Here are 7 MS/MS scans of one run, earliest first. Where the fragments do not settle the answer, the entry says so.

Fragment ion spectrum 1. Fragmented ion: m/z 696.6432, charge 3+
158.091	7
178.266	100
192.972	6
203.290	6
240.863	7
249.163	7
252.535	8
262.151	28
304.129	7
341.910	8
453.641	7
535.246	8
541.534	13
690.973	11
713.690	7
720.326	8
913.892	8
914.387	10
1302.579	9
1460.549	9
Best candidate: EDAGIYHC[Propionamide]VATNAHGTDSR - 0.35
Explained peaks: 158.091 = y1-NH3, 262.151 = y2, 535.246 = y5, 690.973 = prec-NH3+++, 720.326 = y13++, 913.892 = b17++, 914.387 = b17++ M+1, 1302.579 = y12

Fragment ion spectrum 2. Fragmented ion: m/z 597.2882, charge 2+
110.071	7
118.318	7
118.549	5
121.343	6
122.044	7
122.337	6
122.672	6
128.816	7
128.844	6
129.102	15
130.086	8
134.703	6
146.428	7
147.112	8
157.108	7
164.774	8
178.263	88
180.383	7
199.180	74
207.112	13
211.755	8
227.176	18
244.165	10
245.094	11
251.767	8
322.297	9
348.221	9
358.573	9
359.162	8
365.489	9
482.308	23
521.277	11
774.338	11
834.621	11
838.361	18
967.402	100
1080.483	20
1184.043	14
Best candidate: IIEDSDC[Propionamide]SIK - 0.70
Explained peaks: 129.102 = y1-H2O, 130.086 = y1-NH3, 147.112 = y1, 199.180 = a2, 227.176 = b2, 521.277 = y4, 838.361 = y7, 967.402 = y8, 1080.483 = y9

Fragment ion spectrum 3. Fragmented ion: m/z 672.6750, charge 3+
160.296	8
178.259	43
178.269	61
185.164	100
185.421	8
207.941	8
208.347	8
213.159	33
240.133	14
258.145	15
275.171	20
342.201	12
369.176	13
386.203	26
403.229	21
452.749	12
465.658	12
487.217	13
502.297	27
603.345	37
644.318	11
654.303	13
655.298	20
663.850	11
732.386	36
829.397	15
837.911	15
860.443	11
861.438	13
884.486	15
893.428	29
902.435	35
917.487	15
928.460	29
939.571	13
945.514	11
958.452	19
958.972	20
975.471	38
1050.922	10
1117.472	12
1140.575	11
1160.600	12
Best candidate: VLEEEKEAIN[Deamidated]QETVQQK - 0.80; VLEEEKEAINQ[Deamidated]ETVQQK - 0.20
Explained peaks, taking the likeliest candidate: 185.164 = a2, 213.159 = b2, 258.145 = y2-NH3, 275.171 = y2, 342.201 = b3, 386.203 = y3-NH3, 403.229 = y3, 502.297 = y4, 603.345 = y5, 732.386 = y6, 829.397 = y14-NH3++, 837.911 = y14++, 860.443 = y7, 893.428 = y15-H2O++, 902.435 = y15++, 928.460 = b8, 958.452 = y8-NH3, 958.972 = y16++, 975.471 = y8

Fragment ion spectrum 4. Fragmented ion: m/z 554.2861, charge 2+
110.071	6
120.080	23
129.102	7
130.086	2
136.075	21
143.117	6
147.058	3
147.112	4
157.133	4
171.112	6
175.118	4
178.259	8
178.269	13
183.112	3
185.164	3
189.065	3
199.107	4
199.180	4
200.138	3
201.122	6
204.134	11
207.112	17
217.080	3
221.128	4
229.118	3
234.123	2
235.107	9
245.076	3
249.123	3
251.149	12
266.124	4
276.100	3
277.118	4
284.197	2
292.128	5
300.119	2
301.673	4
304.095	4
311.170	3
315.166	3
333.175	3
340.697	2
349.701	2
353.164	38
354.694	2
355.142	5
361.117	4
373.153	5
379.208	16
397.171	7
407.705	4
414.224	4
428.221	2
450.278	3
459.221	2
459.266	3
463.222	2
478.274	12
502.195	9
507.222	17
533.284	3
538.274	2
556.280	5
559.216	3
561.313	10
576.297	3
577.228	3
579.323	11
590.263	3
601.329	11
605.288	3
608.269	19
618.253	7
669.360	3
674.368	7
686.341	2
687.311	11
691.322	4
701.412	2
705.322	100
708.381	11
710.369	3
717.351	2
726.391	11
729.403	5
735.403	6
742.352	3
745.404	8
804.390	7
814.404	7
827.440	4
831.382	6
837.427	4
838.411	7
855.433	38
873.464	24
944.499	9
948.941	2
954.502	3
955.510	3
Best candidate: YAGAALDELGK - 0.85
Explained peaks: 129.102 = y1-H2O, 130.086 = y1-NH3, 136.075 = imm. Y, 147.112 = y1, 204.134 = y2, 207.112 = a2, 235.107 = b2, 292.128 = b3, 674.368 = y6, 745.404 = y7, 873.464 = y9, 944.499 = y10

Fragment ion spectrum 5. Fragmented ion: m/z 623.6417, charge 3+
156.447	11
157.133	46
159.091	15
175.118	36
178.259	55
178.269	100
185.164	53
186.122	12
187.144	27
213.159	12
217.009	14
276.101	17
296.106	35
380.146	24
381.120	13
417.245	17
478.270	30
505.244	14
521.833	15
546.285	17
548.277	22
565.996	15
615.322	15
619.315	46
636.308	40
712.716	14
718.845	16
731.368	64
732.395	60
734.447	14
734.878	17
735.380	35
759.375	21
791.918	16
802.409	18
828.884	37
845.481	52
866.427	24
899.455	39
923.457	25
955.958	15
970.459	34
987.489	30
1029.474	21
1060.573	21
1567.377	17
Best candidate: IVYGH[Carbamidomethyl]LDDPAGQEIER - 0.55; IVYGHLD[Carbamidomethyl]DPAGQEIER - 0.05; IVYGHLDD[Carbamidomethyl]PAGQEIER - 0.05
Explained peaks, taking the likeliest candidate: 175.118 = y1, 185.164 = a2, 213.159 = b2, 417.245 = y3, 546.285 = y4, 718.845 = y12++, 731.368 = y6, 802.409 = y7, 828.884 = y14++, 899.455 = y8, 970.459 = b8

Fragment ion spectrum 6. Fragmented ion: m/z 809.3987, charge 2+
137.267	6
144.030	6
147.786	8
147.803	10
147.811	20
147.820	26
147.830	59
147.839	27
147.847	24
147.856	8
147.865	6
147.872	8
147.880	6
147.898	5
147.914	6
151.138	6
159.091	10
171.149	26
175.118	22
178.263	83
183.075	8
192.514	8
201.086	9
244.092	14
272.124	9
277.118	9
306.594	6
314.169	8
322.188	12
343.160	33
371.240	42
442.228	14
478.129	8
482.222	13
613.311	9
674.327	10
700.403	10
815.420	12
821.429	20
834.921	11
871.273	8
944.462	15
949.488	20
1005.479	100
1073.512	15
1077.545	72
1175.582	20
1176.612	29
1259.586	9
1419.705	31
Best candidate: not identified

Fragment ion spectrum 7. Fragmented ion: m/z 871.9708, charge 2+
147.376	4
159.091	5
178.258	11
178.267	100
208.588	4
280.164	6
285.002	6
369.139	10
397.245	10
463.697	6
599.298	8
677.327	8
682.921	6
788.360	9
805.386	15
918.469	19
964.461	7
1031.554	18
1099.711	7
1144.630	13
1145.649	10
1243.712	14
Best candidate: no peptide assigned

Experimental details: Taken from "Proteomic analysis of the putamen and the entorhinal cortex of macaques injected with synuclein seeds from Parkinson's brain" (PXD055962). Enzyme used for proteolysis: trypsin. Spectra were acquired by HCD fragmentation; the instrument was Orbitrap Fusion Lumos.